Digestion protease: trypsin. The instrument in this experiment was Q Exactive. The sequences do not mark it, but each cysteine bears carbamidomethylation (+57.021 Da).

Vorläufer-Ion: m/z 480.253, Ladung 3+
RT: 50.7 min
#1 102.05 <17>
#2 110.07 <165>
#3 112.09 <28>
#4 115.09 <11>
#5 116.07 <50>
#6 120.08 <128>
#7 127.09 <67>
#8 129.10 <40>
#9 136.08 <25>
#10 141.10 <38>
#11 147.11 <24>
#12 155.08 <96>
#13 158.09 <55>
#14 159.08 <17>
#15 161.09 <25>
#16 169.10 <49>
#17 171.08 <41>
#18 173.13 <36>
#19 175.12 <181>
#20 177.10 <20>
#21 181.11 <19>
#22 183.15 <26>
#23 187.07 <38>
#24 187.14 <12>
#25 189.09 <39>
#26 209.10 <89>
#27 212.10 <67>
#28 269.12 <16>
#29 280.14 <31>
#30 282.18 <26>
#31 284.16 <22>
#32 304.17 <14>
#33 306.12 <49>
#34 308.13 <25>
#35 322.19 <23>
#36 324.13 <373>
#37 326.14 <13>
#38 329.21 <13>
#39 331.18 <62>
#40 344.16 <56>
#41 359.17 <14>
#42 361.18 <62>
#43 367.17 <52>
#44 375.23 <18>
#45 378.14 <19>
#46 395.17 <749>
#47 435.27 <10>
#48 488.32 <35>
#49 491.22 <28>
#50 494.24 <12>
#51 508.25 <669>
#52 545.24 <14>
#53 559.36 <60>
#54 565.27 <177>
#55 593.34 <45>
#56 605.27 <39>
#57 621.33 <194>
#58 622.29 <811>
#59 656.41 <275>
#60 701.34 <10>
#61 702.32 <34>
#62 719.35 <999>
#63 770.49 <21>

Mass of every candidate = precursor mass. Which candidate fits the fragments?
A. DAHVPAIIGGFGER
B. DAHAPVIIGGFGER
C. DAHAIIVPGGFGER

Answer: C (DAHAIIVPGGFGER). Looking at matched b and y ions, we get 8 for A, 8 for B and 10 for C.

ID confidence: 99%
Ions assigned: 719.35 (y7); 622.29 (y6); 395.17 (b4); 508.25 (b5); 324.13 (b3); 621.33 (b6); 175.12 (y1); 565.27 (y5); 110.07 (imm H); 120.08 (imm F); 155.08 (internal PG); 209.10 (internal AH); 212.10 (internal PGG); 127.09 (internal PG-CO); 361.18 (y3); 344.16 (y3-NH3); 158.09 (y1-NH3); 367.17 (a4); 306.12 (b3-H2O); 593.34 (a6); 605.27 (y6-NH3); 187.07 (b2); 702.32 (y7-NH3); 280.14 (internal AHA); 491.22 (y4-NH3); 112.09 (imm R-NH3); 322.19 (internal HAI); 181.11 (internal AH-CO); 159.08 (a2); 102.05 (imm E); 359.17 (internal PGGF); 545.24 (internal PGGFGE); 701.34 (y7-H2O); 435.27 (internal HAII)
Looks chimeric with: STLPAILSR (2+, m/z 479.29): 189.09 (b2); 375.23 (y3); 488.32 (y4); 559.36 (y5); 656.41 (y6)